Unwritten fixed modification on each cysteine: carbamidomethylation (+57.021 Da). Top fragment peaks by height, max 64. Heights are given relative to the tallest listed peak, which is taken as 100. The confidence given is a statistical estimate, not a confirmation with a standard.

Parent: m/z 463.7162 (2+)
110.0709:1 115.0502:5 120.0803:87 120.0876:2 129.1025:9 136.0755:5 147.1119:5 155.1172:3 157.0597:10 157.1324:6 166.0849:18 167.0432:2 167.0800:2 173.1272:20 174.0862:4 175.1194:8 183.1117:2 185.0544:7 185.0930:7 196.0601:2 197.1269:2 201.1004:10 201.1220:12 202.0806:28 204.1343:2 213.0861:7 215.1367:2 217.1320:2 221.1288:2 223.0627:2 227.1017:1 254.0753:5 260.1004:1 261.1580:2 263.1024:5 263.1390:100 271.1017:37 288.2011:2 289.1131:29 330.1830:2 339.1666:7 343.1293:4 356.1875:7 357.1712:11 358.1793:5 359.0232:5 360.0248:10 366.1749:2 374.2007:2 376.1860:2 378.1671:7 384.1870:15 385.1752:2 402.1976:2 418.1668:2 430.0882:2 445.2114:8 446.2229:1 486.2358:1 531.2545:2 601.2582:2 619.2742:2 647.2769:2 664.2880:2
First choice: SNSIFDPF, confident
Monoisotopic mass: 925.4181 Da
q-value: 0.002
Source protein: 17.8 kDa class I heat shock protein (HSP17.8, Q9LNW0)
Precursor neutral mass: 925.418 Da
Order not fixed by the main ion series: S1-N2
Matched peaks:
110.0709 1 n/a
115.0502 5 n/a
120.0803 87 imm. F
120.0876 2 n/a
129.1025 9 n/a
136.0755 5 n/a
147.1119 5 n/a
155.1172 3 n/a
157.0597 10 n/a
157.1324 6 n/a
166.0849 18 y1
167.0432 2 n/a
167.0800 2 n/a
173.1272 20 internal SI-CO
174.0862 4 a2
175.1194 8 n/a
183.1117 2 internal SI-H2O
185.0544 7 b2-NH3
185.0930 7 internal DP-CO
196.0601 2 n/a
197.1269 2 n/a
201.1004 10 n/a
201.1220 12 internal SI
202.0806 28 b2
204.1343 2 n/a
213.0861 7 internal DP
215.1367 2 n/a
217.1320 2 n/a
221.1288 2 n/a
223.0627 2 n/a
227.1017 1 n/a
254.0753 5 n/a
260.1004 1 n/a
261.1580 2 internal IF
263.1024 5 internal FD
263.1390 100 y2
271.1017 37 b3-H2O
288.2011 2 n/a
289.1131 29 b3
330.1830 2 n/a
339.1666 7 n/a
343.1293 4 n/a
356.1875 7 n/a
357.1712 11 n/a
358.1793 5 n/a
359.0232 5 n/a
360.0248 10 n/a
366.1749 2 n/a
374.2007 2 a4
376.1860 2 internal IFD
378.1671 7 y3
384.1870 15 b4-H2O
385.1752 2 b4-NH3
402.1976 2 b4
418.1668 2 n/a
430.0882 2 n/a
445.2114 8 n/a
446.2229 1 n/a
486.2358 1 n/a
531.2545 2 b5-H2O
601.2582 2 n/a
619.2742 2 n/a
647.2769 2 b6-NH3
664.2880 2 b6

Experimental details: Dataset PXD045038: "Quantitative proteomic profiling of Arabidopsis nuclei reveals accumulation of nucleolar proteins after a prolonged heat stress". The origin of the sample is Arabidopsis thaliana. Digestion protease: trypsin. Acquisition instrument: Q Exactive Plus.